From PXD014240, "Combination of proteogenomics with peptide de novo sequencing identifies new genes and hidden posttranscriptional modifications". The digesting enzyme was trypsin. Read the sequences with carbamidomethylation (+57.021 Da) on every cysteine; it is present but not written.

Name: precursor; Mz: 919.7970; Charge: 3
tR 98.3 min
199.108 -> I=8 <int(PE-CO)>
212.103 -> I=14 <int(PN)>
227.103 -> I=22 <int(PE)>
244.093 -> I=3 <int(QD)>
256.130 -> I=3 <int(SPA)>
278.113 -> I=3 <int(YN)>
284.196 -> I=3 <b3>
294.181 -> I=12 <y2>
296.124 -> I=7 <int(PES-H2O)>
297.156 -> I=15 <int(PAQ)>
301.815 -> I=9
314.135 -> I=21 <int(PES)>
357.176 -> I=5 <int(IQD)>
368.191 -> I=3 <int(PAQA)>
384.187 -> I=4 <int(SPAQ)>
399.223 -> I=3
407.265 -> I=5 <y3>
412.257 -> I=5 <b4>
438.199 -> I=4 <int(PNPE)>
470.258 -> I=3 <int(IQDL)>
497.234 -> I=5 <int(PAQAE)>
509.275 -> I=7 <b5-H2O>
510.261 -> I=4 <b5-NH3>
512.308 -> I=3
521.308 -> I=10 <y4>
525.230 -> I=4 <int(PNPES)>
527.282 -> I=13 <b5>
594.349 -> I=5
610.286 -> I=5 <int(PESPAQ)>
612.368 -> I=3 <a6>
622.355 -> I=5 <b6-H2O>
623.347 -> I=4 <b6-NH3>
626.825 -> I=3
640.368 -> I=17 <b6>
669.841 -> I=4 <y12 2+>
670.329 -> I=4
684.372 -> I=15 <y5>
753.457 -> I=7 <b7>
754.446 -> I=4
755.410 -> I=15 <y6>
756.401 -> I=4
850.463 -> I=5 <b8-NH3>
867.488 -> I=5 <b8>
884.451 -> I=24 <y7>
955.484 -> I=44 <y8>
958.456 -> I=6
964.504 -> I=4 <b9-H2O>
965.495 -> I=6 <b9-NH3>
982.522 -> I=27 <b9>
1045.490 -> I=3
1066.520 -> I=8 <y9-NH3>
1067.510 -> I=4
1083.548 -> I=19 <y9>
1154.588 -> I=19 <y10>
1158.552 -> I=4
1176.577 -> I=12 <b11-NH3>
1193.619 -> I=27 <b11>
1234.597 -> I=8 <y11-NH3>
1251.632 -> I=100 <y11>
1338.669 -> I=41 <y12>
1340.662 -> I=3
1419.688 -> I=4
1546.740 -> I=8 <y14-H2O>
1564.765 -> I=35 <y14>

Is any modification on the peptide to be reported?
None to report.

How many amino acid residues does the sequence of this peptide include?
25 amino acid residues.

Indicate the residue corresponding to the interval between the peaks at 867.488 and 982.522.
With a residue mass of 115.027, aspartate (D) matches the gap of 115.034.

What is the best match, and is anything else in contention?
LGIQDLLNDPNPESPAQAEAYNLFK
Assignment confidence: almost certain, 99%
Not ruled out: none

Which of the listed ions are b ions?
b3, b4, b5, b6, b7, b8, b9 and b11.